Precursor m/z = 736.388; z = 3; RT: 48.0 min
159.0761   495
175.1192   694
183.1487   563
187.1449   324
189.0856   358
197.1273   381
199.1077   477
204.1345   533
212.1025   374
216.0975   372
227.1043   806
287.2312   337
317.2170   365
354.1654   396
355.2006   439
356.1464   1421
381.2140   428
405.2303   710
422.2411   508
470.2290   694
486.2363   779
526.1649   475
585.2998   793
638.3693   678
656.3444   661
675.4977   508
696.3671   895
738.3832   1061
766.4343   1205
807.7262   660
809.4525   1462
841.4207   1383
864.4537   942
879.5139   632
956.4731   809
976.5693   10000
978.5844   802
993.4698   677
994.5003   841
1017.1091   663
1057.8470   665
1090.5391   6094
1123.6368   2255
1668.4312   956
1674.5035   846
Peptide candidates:
1) (cam)-DNKAPIILQTSQGGAAYFAGK, 0.15
2) D(cam)NKAPIILQTSQGGAAYFAGK, 0.15
3) DNK(cam)APIILQTSQGGAAYFAGK, 0.10
Fragment matches for the first candidate:
204.1345: y2
422.2411: y4
585.2998: y5
656.3444: y6
841.4207: y9
486.2363: b4
696.3671: b6
809.4525: b7
405.2303: b7++

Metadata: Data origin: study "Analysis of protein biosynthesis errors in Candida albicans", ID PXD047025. The sample analysed here came from Candida albicans. Sample conditions: strain: T0; genotype: wild type; material: cells; medium: YPD; time: exponential phase (OD 1.0-1.5). The proteins had been digested by trypsin. Instrument: Q Exactive.